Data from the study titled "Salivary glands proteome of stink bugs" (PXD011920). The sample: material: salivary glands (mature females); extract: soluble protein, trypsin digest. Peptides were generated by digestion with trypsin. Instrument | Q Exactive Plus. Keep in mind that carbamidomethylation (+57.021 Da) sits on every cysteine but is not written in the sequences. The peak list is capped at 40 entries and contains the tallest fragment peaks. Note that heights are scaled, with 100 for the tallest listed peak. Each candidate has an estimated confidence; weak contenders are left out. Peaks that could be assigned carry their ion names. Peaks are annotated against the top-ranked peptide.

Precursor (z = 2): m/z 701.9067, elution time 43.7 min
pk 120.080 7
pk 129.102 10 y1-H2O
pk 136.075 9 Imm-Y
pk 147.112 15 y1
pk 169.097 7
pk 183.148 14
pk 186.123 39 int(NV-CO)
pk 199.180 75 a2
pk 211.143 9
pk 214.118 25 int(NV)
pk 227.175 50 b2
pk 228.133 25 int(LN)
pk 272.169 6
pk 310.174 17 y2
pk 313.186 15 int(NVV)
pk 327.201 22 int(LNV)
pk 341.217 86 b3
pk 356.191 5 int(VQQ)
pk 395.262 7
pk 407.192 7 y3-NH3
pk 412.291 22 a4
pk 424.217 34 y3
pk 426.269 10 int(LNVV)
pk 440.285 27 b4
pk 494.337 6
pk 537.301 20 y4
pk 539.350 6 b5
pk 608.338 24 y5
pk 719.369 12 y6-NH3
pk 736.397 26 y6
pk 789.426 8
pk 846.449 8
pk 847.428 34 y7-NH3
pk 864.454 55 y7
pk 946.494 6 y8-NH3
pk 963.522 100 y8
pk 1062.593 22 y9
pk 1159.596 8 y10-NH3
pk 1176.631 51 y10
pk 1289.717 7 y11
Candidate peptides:
1) ILNVVQQALNYK	almost certain, 99%
Modifications: none | Molecular formula: C64H107N17O18 | Theoretical neutral mass: 1401.7980 Da | Error: +0.6 ppm | Backbone bonds with an ion: 11 of 11 | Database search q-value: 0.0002 | Precursor neutral mass: 1401.799 Da | Residues whose order the peaks leave open: none